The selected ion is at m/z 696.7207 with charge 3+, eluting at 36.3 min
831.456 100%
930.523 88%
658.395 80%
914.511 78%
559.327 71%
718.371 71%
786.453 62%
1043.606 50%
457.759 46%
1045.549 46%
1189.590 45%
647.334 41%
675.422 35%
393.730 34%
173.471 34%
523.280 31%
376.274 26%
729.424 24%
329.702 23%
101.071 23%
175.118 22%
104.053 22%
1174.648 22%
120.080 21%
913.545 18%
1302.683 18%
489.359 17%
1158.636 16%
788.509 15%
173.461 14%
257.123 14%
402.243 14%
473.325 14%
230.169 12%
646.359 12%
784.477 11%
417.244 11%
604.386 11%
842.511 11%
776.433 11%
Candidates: {"[+229.1629]-LSEVQQMLVIATEIER": 0.99}
Mods: a TMT 6/10/11-plex tag on the N-terminus
Elemental formula: C88[13C]4H159N22[15N]O29S
Mass error: -4.6 ppm
Cleavages seen: 11 of 15
Protein match: Uncharacterized protein (CTHT_0066800, G0SGL9)
Organism: Chaetomium thermophilum
Precursor neutral mass: 2087.140 Da
Order taken from the database: L1-E3, T12-E13, I14-E15
Fragment assignments: immonium Q 101.07 | immonium M 104.05 | y1 175.12 | whole tag 230.17 | int QQ 257.12 | y3 417.24 | b3 559.33 | y5 647.33 | b4 658.40 | y6 718.37 | b5 786.45 | y7 831.46 | b6 914.51 | y8 930.52 | y9 1043.61 | b7 1045.55 | b8 1158.64 | y10 1174.65

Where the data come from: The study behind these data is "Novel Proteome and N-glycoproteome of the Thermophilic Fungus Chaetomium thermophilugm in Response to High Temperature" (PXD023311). Organism(s): Thermochaetoides thermophila. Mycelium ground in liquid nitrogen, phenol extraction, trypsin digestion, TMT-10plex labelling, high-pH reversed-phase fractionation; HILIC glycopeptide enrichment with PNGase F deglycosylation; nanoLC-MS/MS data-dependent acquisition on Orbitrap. Sample conditions: strain: CGMCC 3.17990; material: mycelium; medium: CCM medium; time: 3 days growth; temperature: 30, 50 and 55 °C mixed in one TMT set; fraction: 8. The digest was prepared with trypsin. Instrument: Q Exactive Plus (fragmentation by HCD).